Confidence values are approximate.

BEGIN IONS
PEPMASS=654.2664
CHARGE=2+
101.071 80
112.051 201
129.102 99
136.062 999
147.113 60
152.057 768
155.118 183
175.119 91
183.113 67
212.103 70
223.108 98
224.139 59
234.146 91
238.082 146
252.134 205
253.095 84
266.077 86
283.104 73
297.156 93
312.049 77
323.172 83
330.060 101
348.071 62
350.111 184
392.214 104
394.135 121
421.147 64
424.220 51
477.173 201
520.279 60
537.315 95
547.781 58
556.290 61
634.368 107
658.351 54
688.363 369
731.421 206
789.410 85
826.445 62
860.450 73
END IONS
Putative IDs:
1. S(ph)LS(ph)ATPAQSASK | 0.99
PTMs: phosphorylation on S1 and phosphorylation on S3
Elemental formula: C47H84N14O25P2
Theoretical neutral mass: 1306.5207 Da
Precursor mass error: -1.9 ppm
Intensity explained: 26%
Bonds covered: 7 of 11
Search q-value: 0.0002
Observed mass: 1306.518 Da
Peak identities: 147.113 y(1)+, 234.146 y(2)+, 392.214 y(4)+, 520.279 y(5)+, 688.363 y(7)+, 789.410 y(8)+, 860.450 y(9)+, 129.102 y(1)-H2O+, 183.113 b(2)-H3PO4+, 350.111 b(3)-H3PO4+, 421.147 b(4)-H3PO4+, 253.095 a(2)+, 297.156 internal-PAQ, 101.071 Imm-Q

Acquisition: Taxonomy: Neurospora crassa. Recorded for this sample: strain: FGSC 2489; genotype: wild type; medium: Vogel's salts, pre-grown on 2% sucrose; treatment: glucomannodextrins; dose: 2 mM; time: 2 minute; extract: IMAC phosphopeptide enrichment. The proteins had been digested by trypsin. What were the spectra measured on? Q Exactive.